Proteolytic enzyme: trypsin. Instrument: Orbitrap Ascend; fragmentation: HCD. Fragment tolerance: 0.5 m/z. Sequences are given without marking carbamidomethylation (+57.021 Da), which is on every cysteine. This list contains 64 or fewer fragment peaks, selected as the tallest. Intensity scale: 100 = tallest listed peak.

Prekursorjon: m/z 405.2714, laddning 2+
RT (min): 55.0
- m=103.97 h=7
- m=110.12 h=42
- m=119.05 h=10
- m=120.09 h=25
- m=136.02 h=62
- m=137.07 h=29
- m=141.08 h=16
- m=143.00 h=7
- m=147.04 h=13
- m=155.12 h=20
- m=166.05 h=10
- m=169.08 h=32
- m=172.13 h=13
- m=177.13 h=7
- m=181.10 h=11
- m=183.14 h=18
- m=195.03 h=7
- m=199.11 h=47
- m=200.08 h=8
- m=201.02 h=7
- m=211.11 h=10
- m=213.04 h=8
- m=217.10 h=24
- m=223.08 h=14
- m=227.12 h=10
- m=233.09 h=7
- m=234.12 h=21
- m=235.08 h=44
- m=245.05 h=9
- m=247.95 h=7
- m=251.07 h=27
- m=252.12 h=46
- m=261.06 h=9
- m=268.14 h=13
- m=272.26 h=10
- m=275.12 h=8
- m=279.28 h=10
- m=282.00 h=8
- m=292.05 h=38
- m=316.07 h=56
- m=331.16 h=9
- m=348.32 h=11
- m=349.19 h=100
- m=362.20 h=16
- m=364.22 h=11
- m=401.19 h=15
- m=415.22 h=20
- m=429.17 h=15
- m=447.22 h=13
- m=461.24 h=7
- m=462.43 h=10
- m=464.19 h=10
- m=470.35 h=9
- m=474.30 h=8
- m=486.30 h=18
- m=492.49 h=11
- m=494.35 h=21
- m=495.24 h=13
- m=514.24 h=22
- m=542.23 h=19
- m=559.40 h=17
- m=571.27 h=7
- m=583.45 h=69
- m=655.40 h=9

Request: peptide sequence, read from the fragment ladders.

The neutral mass calculated from the precursor m/z 405.2714 and charge 2+ is 808.528 Da.

Start at 19.018 (water plus a proton) and follow the y series from the C-terminus:
y? 155.12: +136.10 = an unassigned stretch
y? 268.14: +113.02 = L/I
y? 415.22: +147.08 = F
y? 486.30: +71.08 = A
y? 583.45: +97.15 = P
Subtract the last y ion from the whole peptide (MH+): 226.09 = possibly E + P, or L/I + L/I

Here is the b series, read from the N-terminus and starting from a proton (1.007):
b2 227.12: +226.11 = possibly E + P, or L/I + L/I
b? 542.23: +315.11 = possibly E + W
b? 655.40: +113.17 = L/I
The gap from the last b ion to the whole peptide (MH+, less water) is 136.12, which corresponds to an unassigned stretch

Sequence with mass gaps: <226.11>PAFL<136.10>. Each L may be isoleucine.

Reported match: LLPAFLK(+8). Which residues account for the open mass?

226.11 = LL (calculated 226.168)
136.10 = K(+8) (calculated 136.109)
Peptide mass: 808.530 Da (calculated).

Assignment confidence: 0.99
Marked peaks: 155.12 (y1), 268.14 (y2), 415.22 (y3), 486.30 (y4), 583.45 (y5), 292.05 (y5++), 349.19 (y6++), 227.12 (b2), 542.23 (b5), 655.40 (b6), 199.11 (a2), 120.09 (immonium F)